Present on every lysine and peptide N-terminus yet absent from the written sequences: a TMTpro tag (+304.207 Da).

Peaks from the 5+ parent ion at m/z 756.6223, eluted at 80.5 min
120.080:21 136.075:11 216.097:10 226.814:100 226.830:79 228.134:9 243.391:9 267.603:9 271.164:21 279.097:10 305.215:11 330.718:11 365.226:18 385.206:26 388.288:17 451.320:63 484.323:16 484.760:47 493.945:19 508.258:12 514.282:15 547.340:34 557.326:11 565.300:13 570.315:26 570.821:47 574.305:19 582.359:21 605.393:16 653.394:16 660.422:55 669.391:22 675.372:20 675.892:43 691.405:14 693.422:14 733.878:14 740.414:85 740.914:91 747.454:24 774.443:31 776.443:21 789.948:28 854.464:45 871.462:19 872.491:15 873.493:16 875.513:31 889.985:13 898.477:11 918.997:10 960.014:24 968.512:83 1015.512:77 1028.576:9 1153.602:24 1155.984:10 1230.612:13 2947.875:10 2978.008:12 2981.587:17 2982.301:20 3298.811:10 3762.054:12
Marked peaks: y_1 (451.320), y_3 (669.391), y_10^2+ (872.491), b_6^2+ (514.282), b_7^2+ (570.821), b_9^2+ (675.892), b_10^2+ (740.414), b_10^3+ (493.945), b_11^2+ (789.948), b_12^2+ (854.464), b_13^2+ (889.985), y_3-64 (605.393), b_15-18^2+ (960.014), int. EDVK (776.443), tag ion (305.215), b_10^2+ 13C (740.914)
First choice: VREHSNLPIEVEAGTVEDVKEAVAM(+15.99)K
Certainty: high, 90%
Modifications: oxidation on M25; Monoisotopic mass: 3778.0757 Da; Precursor error: -0.1 ppm; Bonds covered: 10 of 25; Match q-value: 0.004; Taxon: Bdellovibrio bacteriovorus; Observed mass: 3778.075 Da; Order not fixed by the main ion series: V1-N6, P8-I9, G14-V16, E17-V23, A24-M25

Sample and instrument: The sample originates from Bdellovibrio bacteriovorus HD100. Recorded for this sample: strain: HD100 and K-12 MG1655; material: cell pellet; genotype: wild type; medium: Ca/HEPES buffer. Proteins were cut into peptides with trypsin. What were the spectra measured on? Orbitrap Fusion Lumos.